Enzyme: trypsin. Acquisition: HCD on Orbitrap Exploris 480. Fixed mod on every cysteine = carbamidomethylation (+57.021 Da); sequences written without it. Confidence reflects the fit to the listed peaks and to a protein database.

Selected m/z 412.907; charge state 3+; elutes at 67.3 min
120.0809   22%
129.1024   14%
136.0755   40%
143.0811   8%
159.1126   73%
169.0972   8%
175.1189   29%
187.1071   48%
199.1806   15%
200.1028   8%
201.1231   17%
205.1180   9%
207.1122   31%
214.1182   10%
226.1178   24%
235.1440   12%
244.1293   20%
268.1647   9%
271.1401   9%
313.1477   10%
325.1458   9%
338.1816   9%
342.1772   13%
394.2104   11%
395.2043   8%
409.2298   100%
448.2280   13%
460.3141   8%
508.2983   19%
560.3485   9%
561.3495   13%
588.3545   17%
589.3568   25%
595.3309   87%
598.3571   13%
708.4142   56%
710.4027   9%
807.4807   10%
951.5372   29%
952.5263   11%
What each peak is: 409.2298 = y3 | 595.3309 = y5 | 159.1126 = a2 | 708.4142 = y6 | 187.1071 = b2 | 175.1189 = y1 | 951.5372 = y9 | 226.1178 = internal SVG-H2O | 244.1293 = internal SVG | 508.2983 = y4 | 201.1231 = internal LS | 807.4807 = y7 | 268.1647 = b3-H2O | 205.1180 = y3(2+) | 169.0972 = b2-H2O
Call: VSVGSVLSVPHR
Posterior probability: 99%
PTMs: none | Molecular formula: C54H93N17O16 | Theoretical neutral mass: 1235.6986 Da | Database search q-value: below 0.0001 | Precursor neutral mass: 1235.699 Da